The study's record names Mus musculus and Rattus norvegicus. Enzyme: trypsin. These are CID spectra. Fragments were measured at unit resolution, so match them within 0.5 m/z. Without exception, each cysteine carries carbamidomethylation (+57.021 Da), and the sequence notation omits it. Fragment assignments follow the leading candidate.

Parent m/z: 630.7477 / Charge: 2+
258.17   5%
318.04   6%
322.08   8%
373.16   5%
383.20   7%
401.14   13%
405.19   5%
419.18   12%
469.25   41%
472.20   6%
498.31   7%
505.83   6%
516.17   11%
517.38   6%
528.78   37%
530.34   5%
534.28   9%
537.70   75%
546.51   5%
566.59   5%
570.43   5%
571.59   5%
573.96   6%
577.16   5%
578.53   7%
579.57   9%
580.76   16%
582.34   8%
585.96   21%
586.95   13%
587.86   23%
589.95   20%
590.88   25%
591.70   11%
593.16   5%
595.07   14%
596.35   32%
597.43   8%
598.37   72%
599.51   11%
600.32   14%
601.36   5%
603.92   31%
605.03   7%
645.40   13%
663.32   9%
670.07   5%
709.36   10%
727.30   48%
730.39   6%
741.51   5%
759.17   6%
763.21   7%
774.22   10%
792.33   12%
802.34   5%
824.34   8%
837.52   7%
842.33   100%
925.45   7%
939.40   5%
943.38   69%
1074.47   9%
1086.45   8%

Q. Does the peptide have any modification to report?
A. Yes. What should be reported: oxidation on M9.

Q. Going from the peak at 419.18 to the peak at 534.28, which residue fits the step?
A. The separation is 115.10, consistent with aspartate (D) at residue mass 115.03.

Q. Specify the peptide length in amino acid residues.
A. 10 residues in total.

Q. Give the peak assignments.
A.
y2 +M[+15.9949]R 322.08
y3 +F 469.25
y4 +E 598.37
y5 +E 727.30
y6 +D 842.33
y7 +T 943.38
y7^2+ 472.20
y8 +M 1074.47
y8^2+ 537.70
b3 +ADM 318.04
b4 +T 419.18
b5 +D 534.28
b6 +E 663.32
b7 +E 792.33
b8 +F 939.40
b9 +M[+15.9949] 1086.45
y5-18 709.36
y6-18 824.34
y7-18 925.45
b4-18 401.14
b5-18 516.17
b7-18 774.22
y4 13C 599.51

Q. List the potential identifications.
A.
  ADMTDEEFM[+15.9949]R, 99%

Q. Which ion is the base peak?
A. The ion at m/z 842.33 is y6, corresponding to the last 6 residues (DEEFMR), charge 1+.